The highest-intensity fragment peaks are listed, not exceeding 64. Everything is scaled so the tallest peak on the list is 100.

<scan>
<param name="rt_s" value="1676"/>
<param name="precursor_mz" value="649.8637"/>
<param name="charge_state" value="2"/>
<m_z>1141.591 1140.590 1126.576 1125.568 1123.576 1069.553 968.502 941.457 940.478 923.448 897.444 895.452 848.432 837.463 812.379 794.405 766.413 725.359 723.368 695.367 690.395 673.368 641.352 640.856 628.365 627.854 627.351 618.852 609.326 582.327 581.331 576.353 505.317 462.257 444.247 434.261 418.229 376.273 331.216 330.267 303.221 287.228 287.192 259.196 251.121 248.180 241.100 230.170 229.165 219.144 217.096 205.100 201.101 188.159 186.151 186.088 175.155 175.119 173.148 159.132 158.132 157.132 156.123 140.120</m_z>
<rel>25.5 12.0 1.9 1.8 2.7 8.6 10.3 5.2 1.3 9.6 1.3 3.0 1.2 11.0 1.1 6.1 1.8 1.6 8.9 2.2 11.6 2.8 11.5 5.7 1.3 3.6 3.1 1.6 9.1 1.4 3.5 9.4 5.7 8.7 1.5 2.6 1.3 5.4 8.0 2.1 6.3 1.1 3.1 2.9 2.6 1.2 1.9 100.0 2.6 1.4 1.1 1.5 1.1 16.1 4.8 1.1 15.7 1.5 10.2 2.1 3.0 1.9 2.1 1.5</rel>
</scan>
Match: (+229.16)-TMFNAEK(+229.16)
Estimated probability: 99%
Modifications: a TMT 6/10/11-plex tag on the N-terminus and a TMT 6/10/11-plex tag on K7
Formula: C52[13C]8H97N11[15N]2O16S
Calculated mass: 1297.7106 Da
Explained intensity: 60%
Cleavages seen: 6 of 6
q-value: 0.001
Peak assignments: 230.170 [whole tag]; 303.221 [a1]; 331.216 [b1]; 376.273 [y1]; 434.261 [a2]; 444.247 [b2-18]; 462.257 [b2]; 505.317 [y2]; 576.353 [y3]; 581.331 [a3]; 609.326 [b3]; 640.856 [prec-18(2+)]; 641.352 [prec-17(2+)]; 673.368 [y4-17]; 690.395 [y4]; 723.368 [b4]; 766.413 [a5]; 794.405 [b5]; 837.463 [y5]; 895.452 [a6]; 923.448 [b6]; 968.502 [y6]

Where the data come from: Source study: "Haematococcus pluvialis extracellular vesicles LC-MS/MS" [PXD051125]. Sample conditions: organism: Haematococcus pluvialis; material: extracellular vesicles from culture medium; treatment: high light (350 µmol/m2/s) and sodium acetate (45 mM) stress; extract: exosome protein extraction kit, tryptic peptides; method: TMT labelling, HPLC fractionation, LC-MS/MS. The protease used was trypsin.